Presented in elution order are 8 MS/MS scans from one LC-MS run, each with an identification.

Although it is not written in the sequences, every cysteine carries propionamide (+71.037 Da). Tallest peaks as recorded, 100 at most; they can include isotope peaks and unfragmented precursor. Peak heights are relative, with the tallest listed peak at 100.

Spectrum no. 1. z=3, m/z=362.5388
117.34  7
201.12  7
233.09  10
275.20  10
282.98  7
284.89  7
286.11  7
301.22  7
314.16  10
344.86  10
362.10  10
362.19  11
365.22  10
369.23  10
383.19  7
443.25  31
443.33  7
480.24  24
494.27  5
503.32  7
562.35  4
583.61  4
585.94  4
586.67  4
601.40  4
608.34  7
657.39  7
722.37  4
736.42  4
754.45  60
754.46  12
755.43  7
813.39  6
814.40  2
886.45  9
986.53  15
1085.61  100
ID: VTMPGPIDKK, 0.99
Chemical formula: C48H84N12O14S
Backbone bonds with an ion: 6 of 9
Taxon: Dicentrarchus labrax
Stretches of unproven order: G5-P6, I7-D8
Peaks accounted for: 201.12 [b2], 275.20 [y2], 365.22 [PGPI internal], 383.19 [GPID internal], 443.25 [y8++], 503.32 [y4], 608.34 [PGPIDK internal], 657.39 [y6], 754.45 [y7], 986.53 [y9]

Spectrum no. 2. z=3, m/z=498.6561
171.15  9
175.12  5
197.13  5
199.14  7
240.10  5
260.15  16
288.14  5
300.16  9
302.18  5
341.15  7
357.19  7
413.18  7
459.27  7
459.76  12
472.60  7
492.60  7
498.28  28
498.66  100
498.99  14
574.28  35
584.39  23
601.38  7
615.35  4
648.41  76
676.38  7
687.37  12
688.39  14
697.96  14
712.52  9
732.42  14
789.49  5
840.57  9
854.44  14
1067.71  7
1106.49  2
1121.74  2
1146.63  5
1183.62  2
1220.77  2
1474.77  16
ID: VVDLAGVKKPALKR, 0.90
Chemical formula: C68H124N20O17
Backbone bonds with an ion: 6 of 13
Taxon: Dicentrarchus labrax
Stretches of unproven order: D3-L4, A5-V7, P10-K13
Peaks accounted for: 171.15 [a2], 175.12 [y1], 199.14 [b2], 300.16 [DLA internal], 498.66 [precursor+++], 498.99 [precursor+++ isotope], 584.39 [y5], 648.41 [y12++], 697.96 [y13++], 840.57 [y7], 1067.71 [y10]

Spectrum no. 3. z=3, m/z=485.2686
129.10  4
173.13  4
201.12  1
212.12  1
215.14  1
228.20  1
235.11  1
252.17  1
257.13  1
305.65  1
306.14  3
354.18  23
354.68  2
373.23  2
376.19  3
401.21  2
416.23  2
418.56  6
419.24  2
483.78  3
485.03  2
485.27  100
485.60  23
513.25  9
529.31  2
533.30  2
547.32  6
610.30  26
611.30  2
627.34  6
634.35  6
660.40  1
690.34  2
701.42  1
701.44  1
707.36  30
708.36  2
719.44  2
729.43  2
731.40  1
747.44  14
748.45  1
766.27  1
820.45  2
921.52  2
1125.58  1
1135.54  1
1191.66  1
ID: SIKGFTLPPHNSR, 0.99
Chemical formula: C65H104N20O18
Backbone bonds with an ion: 7 of 12
Stretches of unproven order: S1-I2, G4-T6, N11-R13
Peaks accounted for: 173.13 [a2], 201.12 [b2], 215.14 [TL internal], 257.13 [y4++], 305.65 [y5++], 306.14 [GFT internal], 354.18 [y6++], 354.68 [y6++ isotope], 376.19 [y3], 418.56 [y11+++], 485.27 [precursor+++], 485.60 [precursor+++ isotope], 513.25 [y4], 610.30 [y5], 627.34 [y11++], 634.35 [b6], 690.34 [y6-NH3], 707.36 [y6], 708.36 [y6 isotope], 719.44 [a7], 729.43 [b7-H2O], 747.44 [b7], 748.45 [b7 isotope], 820.45 [y7], 1125.58 [y10]

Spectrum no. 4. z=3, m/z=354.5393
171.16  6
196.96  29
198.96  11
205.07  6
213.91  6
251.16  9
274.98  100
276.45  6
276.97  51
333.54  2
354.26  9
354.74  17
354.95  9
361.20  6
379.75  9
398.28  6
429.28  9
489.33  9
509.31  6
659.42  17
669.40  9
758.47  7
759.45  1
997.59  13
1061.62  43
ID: GM(ox)VVGIKVDK, 0.90
Chemical formula: C46H84N12O14S
Backbone bonds with an ion: 4 of 9
Stretches of unproven order: G1-M2, G5-K7, V8-K10
Peaks accounted for: 205.07 [b2], 361.20 [y3], 379.75 [y7++], 429.28 [y8++], 509.31 [b6-CH4SO], 659.42 [y6], 758.47 [y7]

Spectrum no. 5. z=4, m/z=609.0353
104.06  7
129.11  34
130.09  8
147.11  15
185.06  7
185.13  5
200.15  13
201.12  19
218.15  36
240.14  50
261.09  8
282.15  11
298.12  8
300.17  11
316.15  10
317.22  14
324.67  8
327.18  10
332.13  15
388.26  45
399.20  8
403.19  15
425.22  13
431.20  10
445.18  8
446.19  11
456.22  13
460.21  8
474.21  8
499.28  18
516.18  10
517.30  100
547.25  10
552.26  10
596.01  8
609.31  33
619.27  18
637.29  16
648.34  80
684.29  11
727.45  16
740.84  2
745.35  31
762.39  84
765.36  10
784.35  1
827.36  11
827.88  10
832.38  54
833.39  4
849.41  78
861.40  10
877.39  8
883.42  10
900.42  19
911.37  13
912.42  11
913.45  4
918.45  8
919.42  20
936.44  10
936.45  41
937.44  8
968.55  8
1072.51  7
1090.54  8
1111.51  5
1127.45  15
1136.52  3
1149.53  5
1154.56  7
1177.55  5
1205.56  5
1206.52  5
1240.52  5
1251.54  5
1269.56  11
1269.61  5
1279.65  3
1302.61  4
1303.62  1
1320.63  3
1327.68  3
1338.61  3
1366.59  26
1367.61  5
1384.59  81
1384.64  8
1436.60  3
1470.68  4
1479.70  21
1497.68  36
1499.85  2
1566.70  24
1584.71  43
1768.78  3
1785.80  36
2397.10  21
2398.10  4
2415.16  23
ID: EKSEYKM(ox)EIDDLSSNMEAVAK, 0.99
Chemical formula: C101H165N25O40S2
Backbone bonds with an ion: 16 of 20
Stretches of unproven order: E1-E4, E8-I9
Peaks accounted for: 147.11 [y1], 201.12 [y2-NH3], 218.15 [y2], 240.14 [b2-H2O], 261.09 [ME internal], 316.15 [DLS internal], 317.22 [y3], 324.67 [y6++], 388.26 [y4], 425.22 [y8++], 431.20 [MEAV internal], 456.22 [b4-H2O], 460.21 [y9-NH3++], 474.21 [b4], 499.28 [y5-H2O], 517.30 [y5], 619.27 [b5-H2O], 637.29 [b5], 648.34 [y6], 684.29 [b11-NH3++], 740.84 [b12-NH3++], 745.35 [y7-NH3], 762.39 [y7], 765.36 [b6], 784.35 [b13-NH3++], 827.36 [b14-H2O++], 832.38 [y8-NH3], 833.39 [y8-NH3 isotope], 849.41 [y8], 912.42 [b7], 918.45 [y9-H2O], 919.42 [y9-NH3], 936.45 [y9], 937.44 [y9 isotope], 1090.54 [b9-CH4SO], 1136.52 [b9-H2O], 1154.56 [b9], 1205.56 [b10-CH4SO], 1251.54 [b10-H2O], 1269.56 [b10], 1366.59 [b11-H2O], 1384.59 [b11], 1479.70 [b12-H2O], 1497.68 [b12], 1566.70 [b13-H2O], 1584.71 [b13], 1768.78 [b15-NH3], 1785.80 [b15]

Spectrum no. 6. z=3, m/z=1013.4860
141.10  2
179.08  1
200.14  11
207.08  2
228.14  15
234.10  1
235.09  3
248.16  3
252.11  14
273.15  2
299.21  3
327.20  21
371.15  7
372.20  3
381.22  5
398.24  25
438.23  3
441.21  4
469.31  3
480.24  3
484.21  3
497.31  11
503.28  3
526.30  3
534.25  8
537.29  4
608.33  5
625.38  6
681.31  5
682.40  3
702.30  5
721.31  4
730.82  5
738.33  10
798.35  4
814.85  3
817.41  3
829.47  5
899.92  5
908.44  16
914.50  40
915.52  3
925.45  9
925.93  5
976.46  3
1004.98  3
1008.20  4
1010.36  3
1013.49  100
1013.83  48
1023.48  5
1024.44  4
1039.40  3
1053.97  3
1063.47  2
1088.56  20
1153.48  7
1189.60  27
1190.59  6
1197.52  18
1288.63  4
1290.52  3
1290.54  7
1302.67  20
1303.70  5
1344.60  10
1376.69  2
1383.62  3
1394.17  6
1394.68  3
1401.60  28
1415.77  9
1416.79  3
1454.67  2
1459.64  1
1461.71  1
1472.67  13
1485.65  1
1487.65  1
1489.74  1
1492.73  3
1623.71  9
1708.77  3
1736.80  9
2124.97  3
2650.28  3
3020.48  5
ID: HNHGFMWNEHLGYILTCPSNLGTGLR, 0.90
Chemical formula: C135H200N40O37S2
Backbone bonds with an ion: 12 of 25
Stretches of unproven order: H1-N2, G4-N8, P18-R26
Peaks accounted for: 234.10 [b2-H2O], 252.11 [b2], 702.30 [b11++], 730.82 [b12++], 914.50 [y9], 925.45 [b15++], 1013.49 [precursor+++], 1013.83 [precursor+++ isotope], 1024.44 [b8], 1053.97 [b17-H2O++], 1088.56 [y10], 1153.48 [b9], 1189.60 [y11], 1288.63 [y22-NH3++], 1290.52 [b10], 1302.67 [y12], 1394.17 [y24++], 1394.68 [y24++ isotope], 1415.77 [y13], 1416.79 [y13 isotope], 1623.71 [b13], 1736.80 [b14], 2124.97 [b17], 2650.28 [y23]
Further peaks fit a co-eluting peptide: NIVAVGAGFCDGLGFGDNTK (2+, m/z 1013.49): 228.14 [b2], 327.20 [b3], 398.24 [b4], 497.31 [b5], 1023.48 [y10], 1197.52 [y11], 1344.60 [y12], 1492.73 [b15]

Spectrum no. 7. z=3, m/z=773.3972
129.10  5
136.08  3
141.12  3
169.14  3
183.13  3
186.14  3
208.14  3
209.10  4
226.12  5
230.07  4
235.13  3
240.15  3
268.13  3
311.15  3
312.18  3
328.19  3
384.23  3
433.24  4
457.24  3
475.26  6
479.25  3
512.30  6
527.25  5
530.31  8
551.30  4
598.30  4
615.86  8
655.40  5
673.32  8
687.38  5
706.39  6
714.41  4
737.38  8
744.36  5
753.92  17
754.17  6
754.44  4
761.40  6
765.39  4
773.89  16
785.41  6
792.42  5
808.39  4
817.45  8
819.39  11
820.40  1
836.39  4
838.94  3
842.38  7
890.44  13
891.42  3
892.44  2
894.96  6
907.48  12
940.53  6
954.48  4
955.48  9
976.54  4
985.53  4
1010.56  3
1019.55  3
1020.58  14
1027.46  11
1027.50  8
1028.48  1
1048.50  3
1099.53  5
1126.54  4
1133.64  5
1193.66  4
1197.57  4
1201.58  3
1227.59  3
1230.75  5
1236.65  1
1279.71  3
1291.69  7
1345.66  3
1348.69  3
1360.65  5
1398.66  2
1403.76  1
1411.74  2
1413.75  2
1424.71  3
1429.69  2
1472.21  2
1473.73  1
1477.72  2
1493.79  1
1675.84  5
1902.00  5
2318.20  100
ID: ASNKLLAM(ox)LYAVHAGAEEAAGSK, 0.90
Chemical formula: C100H164N28O33S
Backbone bonds with an ion: 8 of 22
Taxon: Dicentrarchus labrax
Stretches of unproven order: A1-M8, G15-E18, A19-K23
Peaks accounted for: 129.10 [y1-H2O], 136.08 [Imm-Y], 433.24 [y5], 673.32 [y7-H2O], 737.38 [y15++], 744.36 [y8-H2O], 819.39 [y9], 890.44 [y10], 940.53 [b9-H2O], 1027.50 [y11], 1126.54 [y12], 1197.57 [y13], 1291.69 [b12], 1360.65 [y14], 1411.74 [b13-NH3], 1473.73 [y15], 2318.20 [precursor]

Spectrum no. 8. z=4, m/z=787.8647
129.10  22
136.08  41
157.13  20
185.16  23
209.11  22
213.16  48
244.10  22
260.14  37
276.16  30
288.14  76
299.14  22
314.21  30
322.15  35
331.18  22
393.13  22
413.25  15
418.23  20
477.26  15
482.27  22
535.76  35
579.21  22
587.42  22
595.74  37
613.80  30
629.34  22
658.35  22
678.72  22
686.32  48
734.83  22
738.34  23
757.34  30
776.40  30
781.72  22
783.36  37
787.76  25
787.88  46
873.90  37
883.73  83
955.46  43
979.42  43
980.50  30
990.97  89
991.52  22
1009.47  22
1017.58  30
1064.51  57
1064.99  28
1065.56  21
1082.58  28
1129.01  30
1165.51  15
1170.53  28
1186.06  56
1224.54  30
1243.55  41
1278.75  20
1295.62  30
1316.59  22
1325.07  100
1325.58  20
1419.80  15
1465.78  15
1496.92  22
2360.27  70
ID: LVTWYDNEFAYSNRVCDLMAHMAAKE, 0.90
Chemical formula: C139H206N36O42S3
Backbone bonds with an ion: 13 of 25
Stretches of unproven order: L1-V2, S12-A20, H21-M22, K25-E26
Peaks accounted for: 136.08 [Imm-Y], 213.16 [b2], 276.16 [y2], 288.14 [TW internal], 314.21 [b3], 418.23 [y4], 482.27 [b4-H2O], 686.32 [y6], 734.83 [y24++++], 783.36 [precursor-H2O++++], 873.90 [y15++], 883.73 [y22+++], 955.46 [y16++], 979.42 [y24+++], 990.97 [y17++], 1064.51 [y18++], 1129.01 [y19++], 1186.06 [y20++], 1243.55 [y21++], 1316.59 [y22-NH3++], 1325.07 [y22++], 1325.58 [y22++ isotope]

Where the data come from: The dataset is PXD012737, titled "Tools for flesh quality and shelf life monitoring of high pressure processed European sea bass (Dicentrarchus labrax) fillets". In terms of species, the sample is from Dicentrarchus labrax. Myofibrillar (Tris/DTT/SDS) or sarcoplasmic (Tris) muscle extracts, acrylamide alkylation, short-GeLC in-gel trypsin digestion, C18 cleanup; nanoLC ChromXP C18 45 min gradient, TripleTOF 5600, IDA library of pooled mixture then SWATH per pool. The sample: run type: pooled QC. Protein cleavage by trypsin. Measurements were performed with TripleTOF 5600 as the instrument.